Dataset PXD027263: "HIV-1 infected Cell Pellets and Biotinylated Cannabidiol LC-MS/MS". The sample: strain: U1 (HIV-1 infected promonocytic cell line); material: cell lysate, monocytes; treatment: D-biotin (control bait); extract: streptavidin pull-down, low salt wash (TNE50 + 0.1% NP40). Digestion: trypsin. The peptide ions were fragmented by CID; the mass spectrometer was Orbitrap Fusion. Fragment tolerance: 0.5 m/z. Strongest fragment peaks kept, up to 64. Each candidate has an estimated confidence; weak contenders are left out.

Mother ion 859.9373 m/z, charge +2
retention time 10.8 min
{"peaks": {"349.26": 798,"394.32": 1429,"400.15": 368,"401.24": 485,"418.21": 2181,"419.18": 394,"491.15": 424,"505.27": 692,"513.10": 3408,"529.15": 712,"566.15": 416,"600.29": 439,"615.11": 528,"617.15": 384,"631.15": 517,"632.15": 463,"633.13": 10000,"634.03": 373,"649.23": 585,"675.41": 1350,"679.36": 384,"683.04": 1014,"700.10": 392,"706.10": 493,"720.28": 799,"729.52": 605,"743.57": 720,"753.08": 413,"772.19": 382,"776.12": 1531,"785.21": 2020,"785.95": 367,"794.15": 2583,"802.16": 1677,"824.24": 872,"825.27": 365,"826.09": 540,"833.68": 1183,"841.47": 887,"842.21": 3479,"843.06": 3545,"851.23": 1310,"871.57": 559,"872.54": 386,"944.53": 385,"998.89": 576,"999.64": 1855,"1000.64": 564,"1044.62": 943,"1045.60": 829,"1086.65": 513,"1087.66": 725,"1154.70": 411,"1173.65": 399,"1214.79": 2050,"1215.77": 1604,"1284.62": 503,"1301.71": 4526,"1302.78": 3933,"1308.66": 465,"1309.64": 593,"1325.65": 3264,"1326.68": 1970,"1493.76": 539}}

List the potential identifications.
KPPAPPSPVQSQSPSTN (confidence 0.99)

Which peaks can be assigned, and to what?
b4 (394.32), y4-H2O (400.15), y4-NH3 (401.24), y4 (418.21), y4 M+1 (419.18), y5 (505.27), y6 (633.13), y6 M+1 (634.03), b7 (675.41), y7 (720.28), b16++ (794.15), precursor-H2O++ (851.23), b9 (871.57), b9 M+1 (872.54), b10 (999.64), b10 M+1 (1000.64), y10 (1044.62), b11 (1086.65), b12 (1214.79), b12 M+1 (1215.77), b13-NH3 (1284.62), b13 (1301.71), b13 M+1 (1302.78), y13-NH3 (1308.66), y13 (1325.65), y13 M+1 (1326.68), y15 (1493.76)